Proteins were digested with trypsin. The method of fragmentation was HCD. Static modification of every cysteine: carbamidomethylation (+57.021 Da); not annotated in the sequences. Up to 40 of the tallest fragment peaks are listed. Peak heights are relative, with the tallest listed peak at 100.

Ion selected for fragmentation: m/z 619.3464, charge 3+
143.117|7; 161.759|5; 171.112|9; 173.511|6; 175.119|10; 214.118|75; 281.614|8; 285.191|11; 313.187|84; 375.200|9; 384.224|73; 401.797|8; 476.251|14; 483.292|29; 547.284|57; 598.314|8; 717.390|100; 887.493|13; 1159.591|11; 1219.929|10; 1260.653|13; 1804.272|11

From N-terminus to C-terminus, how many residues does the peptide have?
The peptide is 20 residues long.

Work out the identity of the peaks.
175.119 (y(1) +R) | 375.200 (y(3) +AE) | 476.251 (y(4) +T) | 547.284 (y(5) +A) | 717.390 (y(7) +GL) | 887.493 (y(9) +GL) | 1260.653 (y(14)) | 214.118 (b(2) +[Carbamyl]-GL) | 313.187 (b(3) +V) | 384.224 (b(4) +A) | 483.292 (b(5) +V) | 285.191 (a(3)) | 143.117 (int(VA-CO)) | 171.112 (int(VA))

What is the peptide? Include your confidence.
[Carbamyl]-GLVAVITGGASGLGLATAER (0.99)

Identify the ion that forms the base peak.
The annotation at m/z 717.390 is y(7), which stands for the last 7 residues (GLATAER), charge 1+.

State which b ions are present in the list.
b2, b3, b4 and b5.